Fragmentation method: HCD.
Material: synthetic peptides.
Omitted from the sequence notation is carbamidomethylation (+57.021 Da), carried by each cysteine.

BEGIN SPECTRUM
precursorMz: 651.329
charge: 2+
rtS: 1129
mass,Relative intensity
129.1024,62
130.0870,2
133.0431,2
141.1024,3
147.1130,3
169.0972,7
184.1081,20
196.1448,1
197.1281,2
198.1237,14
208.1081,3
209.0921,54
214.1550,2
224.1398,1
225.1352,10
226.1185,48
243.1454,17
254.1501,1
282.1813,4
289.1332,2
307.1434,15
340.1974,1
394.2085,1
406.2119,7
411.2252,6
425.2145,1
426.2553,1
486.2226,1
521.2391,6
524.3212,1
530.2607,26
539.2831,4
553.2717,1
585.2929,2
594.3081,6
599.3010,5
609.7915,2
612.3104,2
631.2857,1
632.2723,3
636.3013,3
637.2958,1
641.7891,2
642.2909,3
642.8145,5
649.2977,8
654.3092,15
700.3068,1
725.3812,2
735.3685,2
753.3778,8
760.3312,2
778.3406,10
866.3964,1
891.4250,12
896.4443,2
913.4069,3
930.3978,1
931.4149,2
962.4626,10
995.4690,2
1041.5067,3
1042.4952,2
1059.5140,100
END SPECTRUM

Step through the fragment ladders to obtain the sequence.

Charge 2+ and m/z 651.329 put the neutral mass of the precursor at 1300.643 Da.

The y series is read from the C-terminus and starts from water plus a proton (19.018):
y1 147.1130: +128.0952 = K
y2 307.1434: +160.0304 = C(+57.02)
y3 406.2119: +99.0685 = V
y4 521.2391: +115.0272 = D
y5 649.2977: +128.0586 = Q
y6 778.3406: +129.0429 = E
y7 891.4250: +113.0844 = L/I
y8 962.4626: +71.0376 = A
y9 1059.5140: +97.0514 = P
Subtract the last y ion from the whole peptide (MH+): 242.14 = a mass that would fit E + L/I, or K + N

Starting from a proton (1.007), the b series reads from the N-terminus:
b2 243.1454: +242.1381 = a mass that would fit E + L/I, or K + N
b3 340.1974: +97.0520 = P
b5 524.3212: +184.1238 = a mass that would fit A + L/I
b 896.4443: +372.1231 = a gap, not read here
Subtracting water and the last b ion from MH+: 387.20 = a gap, not read here

Result: (242.1381 Da)PALEQDVCK, incomplete where a mass is shown. Read L as L or I.

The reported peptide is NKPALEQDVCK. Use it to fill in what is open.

Gap 242.1381 -> NK (242.138)
Calculated mass 1300.645 Da; observed 1300.643 Da.

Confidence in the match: secure
Assignments: 147.1130 = y1, 307.1434 = y2, 406.2119 = y3, 521.2391 = y4, 649.2977 = y5, 778.3406 = y6, 891.4250 = y7, 962.4626 = y8, 1059.5140 = y9, 530.2607 = y9^2, 594.3081 = y10^2, 243.1454 = b2, 340.1974 = b3, 524.3212 = b5, 896.4443 = b8, 129.1024 = y1-H2O, 130.0870 = y1-NH3, 289.1332 = y2-H2O, 631.2857 = y5-H2O, 632.2723 = y5-NH3, 760.3312 = y6-H2O, 1041.5067 = y9-H2O, 1042.4952 = y9-NH3, 225.1352 = b2-H2O, 226.1185 = b2-NH3, 394.2085 = b4-NH3, 254.1501 = b5-NH3^2, 642.8145 = precursor-NH3^2, 141.1024 = internal PA-CO, 169.0972 = internal PA, 282.1813 = internal PAL, 411.2252 = internal PALE, 486.2226 = internal LEQD, 539.2831 = internal PALEQ, 654.3092 = internal PALEQD, 133.0431 = immonium C(cam)